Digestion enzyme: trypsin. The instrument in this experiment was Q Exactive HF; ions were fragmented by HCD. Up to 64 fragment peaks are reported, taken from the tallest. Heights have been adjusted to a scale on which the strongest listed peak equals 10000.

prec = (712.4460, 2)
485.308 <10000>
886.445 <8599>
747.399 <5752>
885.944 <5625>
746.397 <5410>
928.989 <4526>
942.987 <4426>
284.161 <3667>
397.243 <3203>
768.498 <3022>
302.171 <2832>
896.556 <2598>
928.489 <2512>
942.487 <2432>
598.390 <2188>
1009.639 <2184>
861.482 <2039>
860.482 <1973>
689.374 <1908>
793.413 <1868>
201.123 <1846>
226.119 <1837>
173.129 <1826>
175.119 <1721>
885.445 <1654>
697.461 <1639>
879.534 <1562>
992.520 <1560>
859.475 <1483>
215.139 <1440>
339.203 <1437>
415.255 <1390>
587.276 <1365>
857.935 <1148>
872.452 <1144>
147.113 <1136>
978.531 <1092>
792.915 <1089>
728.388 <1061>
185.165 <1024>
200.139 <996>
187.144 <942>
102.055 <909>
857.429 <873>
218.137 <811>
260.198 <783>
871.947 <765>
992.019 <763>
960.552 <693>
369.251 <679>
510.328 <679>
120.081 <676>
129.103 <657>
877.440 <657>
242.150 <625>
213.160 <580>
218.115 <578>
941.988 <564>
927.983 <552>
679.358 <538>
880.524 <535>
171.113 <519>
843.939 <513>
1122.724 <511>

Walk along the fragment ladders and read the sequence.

For precursor m/z 712.4460 and charge 2+: neutral mass 1422.877 Da.

Series: y; read from: C-terminus; start: water plus a proton (19.018):
y1 147.113: +128.095 = K
y2 260.198: +113.085 = L/I
y4 485.308: +225.110 = a gap that may be P + Q (this step gives no order)
y5 598.390: +113.082 = L/I
y6 697.461: +99.071 = V
y7 768.498: +71.037 = A
y8 896.556: +128.058 = Q
y9 1009.639: +113.083 = L/I
y10 1122.724: +113.085 = L/I
Delta (MH+ - last y): 301.16 = a stretch that the mass alone does not identify

Beginning at a proton (1.007), read the b ions from the N-terminus:
b2 201.123: +200.116 = a gap that may be L/I + S, or T + V (this step gives no order)
b3 302.171: +101.048 = T
b4 415.255: +113.084 = L/I

Combined: [gap 200.116]TLLQAVL[gap 225.110]LK. These steps give only the mass of each gap. Leu and Ile weigh the same, so both are written L.

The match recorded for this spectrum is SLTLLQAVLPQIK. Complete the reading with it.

Gap 200.116 -> SL (200.116)
Gap 225.110 -> PQ (225.111)
Its calculated mass is 1422.881 Da, and the precursor gives 1422.877.

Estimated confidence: secure, 99%
Annotation:
- 147.113: y_1
- 260.198: y_2
- 485.308: y_4
- 598.390: y_5
- 697.461: y_6
- 768.498: y_7
- 896.556: y_8
- 1009.639: y_9
- 1122.724: y_10
- 201.123: b_2
- 302.171: b_3
- 415.255: b_4
- 129.103: y_1-H2O
- 879.534: y_8-NH3
- 284.161: b_3-H2O
- 397.243: b_4-H2O
- 510.328: b_5-H2O
- 173.129: a_2
- 339.203: int(LPQ)